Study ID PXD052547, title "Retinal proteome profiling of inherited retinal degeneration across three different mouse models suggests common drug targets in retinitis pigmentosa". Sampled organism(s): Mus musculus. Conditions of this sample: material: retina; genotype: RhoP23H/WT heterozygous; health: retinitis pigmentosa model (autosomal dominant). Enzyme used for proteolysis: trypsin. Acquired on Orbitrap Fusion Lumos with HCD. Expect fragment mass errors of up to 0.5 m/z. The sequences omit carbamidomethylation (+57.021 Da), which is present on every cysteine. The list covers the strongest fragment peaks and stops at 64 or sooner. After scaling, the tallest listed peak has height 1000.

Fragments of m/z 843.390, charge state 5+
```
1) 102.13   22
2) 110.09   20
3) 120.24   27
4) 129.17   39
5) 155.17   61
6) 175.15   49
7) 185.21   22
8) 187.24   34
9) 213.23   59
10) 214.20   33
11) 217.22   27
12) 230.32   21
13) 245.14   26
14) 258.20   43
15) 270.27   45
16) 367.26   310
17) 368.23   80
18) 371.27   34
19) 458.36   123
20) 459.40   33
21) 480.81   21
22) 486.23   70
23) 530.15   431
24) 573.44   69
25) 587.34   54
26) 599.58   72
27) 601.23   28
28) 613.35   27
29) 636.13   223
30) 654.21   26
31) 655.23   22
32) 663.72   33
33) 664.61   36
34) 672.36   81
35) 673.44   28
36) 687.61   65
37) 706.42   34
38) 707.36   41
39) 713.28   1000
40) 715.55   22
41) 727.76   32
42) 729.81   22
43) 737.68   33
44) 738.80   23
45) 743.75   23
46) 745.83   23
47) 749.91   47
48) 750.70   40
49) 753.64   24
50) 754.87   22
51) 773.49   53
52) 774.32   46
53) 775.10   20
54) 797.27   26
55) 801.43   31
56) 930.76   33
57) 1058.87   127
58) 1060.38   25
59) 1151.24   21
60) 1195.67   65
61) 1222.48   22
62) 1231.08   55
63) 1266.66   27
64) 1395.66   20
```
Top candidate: RVDIDEFDEN[Deamidated]KFVDEHEEAAAAAGEPGPDPCEVDGLLR
Est. probability: 35%
Other contenders: RVDIDEFDENKFVDEHEEAAAAAGEPGPDPCEVDGLLR with an M+1 precursor (prob. 35%)
The 1 Da shift has two readings: isotope or deamidation.
Peak identities, taking the likeliest candidate: 110.09 is Imm-H, 120.24 is Imm-F, 175.15 is y1, 270.27 is y2-18, 371.27 is b3, 458.36 is y4, 459.40 is y4 13C, 530.15 is y9^2+, 573.44 is y5, 599.58 is b5, 636.13 is y11^2+, 672.36 is y6, 673.44 is y6 13C, 713.28 is y13^2+, 801.43 is y7, 1058.87 is y9, 1195.67 is b20^2+, 1231.08 is b21^2+, 1266.66 is b22^2+